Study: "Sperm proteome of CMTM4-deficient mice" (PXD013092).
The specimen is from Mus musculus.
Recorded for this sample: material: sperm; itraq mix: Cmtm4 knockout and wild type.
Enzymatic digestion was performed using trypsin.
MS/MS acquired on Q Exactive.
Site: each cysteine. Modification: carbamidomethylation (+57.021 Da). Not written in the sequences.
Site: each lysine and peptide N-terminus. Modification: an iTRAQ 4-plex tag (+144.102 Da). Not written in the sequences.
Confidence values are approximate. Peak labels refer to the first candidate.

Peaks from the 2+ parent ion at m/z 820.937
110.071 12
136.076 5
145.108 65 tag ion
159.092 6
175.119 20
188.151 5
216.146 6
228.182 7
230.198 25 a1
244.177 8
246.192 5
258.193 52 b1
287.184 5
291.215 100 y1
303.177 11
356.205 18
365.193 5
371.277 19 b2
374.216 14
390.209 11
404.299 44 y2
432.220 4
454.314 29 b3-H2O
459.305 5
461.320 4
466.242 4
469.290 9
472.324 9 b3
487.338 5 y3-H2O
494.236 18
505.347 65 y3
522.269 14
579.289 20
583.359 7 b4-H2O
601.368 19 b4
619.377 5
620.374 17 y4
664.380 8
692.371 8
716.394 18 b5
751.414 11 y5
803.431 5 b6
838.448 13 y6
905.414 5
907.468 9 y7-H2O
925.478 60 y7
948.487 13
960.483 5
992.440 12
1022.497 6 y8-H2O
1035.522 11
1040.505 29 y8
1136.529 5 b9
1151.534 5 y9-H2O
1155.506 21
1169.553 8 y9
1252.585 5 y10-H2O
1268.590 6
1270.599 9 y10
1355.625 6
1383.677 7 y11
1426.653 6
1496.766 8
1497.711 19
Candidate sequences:
- LLTEN[+0.9840]SSMDTLK, 99%
Bond coverage: 11 of 11 | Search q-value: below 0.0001 | Protein match: Tektin-5 (Tekt5, G5E8A8) | Protein's organism: Mus musculus | Measured neutral mass: 1639.859 Da | Order taken from the database: none